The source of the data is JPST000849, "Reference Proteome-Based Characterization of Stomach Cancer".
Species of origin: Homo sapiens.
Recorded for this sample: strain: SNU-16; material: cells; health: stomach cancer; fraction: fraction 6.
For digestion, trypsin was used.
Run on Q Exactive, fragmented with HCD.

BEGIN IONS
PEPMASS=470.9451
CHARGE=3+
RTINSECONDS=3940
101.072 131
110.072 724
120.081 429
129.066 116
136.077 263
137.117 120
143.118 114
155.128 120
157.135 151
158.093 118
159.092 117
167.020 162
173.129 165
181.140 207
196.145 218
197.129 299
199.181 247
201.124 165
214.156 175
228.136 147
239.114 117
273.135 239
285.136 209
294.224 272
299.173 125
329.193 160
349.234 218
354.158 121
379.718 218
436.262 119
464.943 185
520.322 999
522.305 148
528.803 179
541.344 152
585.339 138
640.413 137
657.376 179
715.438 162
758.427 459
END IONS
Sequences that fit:
1) QLLNAITHPEIR[Label:13C(6)] (99%)
Modified residues: a heavy SILAC label on R12
Monoisotopic mass: 1409.8086 Da
Error: +3.4 ppm
Matched intensity: 54%
Backbone bonds with an ion: 8 of 11
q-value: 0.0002
Organism: Homo sapiens
Stretches of unproven order: Q1-L2, N4-A5, P9-E10
Interpreted peaks: a1 at 101.072; immonium H at 110.072; y1 at 181.140; a2 at 214.156; internal LN at 228.136; internal TH at 239.114; y2 at 294.224; internal LNA at 299.173; y5^2 at 329.193; y6^2 at 379.718; y7^2 at 436.262; prec-H2O^3 at 464.943; y4 at 520.322; b5-H2O at 522.305; y9^2 at 528.803; y10^2 at 585.339; y5 at 657.376; y6 at 758.427